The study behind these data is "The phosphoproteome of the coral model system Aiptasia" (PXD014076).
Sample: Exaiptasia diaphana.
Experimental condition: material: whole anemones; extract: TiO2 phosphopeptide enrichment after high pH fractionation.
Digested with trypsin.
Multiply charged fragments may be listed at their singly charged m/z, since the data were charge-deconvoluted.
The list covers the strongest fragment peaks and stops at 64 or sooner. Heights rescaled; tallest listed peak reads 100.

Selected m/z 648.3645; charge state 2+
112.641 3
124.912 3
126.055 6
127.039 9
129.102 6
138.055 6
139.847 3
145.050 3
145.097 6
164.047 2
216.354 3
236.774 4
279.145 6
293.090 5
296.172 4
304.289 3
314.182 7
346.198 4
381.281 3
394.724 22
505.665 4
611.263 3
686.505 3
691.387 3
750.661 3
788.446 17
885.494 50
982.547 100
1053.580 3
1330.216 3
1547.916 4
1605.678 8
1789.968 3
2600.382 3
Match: NKAPPPPPPPQR
Confidence: 90%
Lower-ranked matches: none in contention
Error: -0.1 ppm
Intensity explained: 67%
Bonds covered: 5 of 11
Observed mass: 1294.714 Da
Order taken from the database: N1-K2, P7-R12
Assigned peaks: y9 982.547 | y8 885.494 | y7^2 394.724 | y7 788.446 | b3 314.182 | y6^2 346.198 | b3-H2O 296.172 | y10 1053.580 | y6 691.387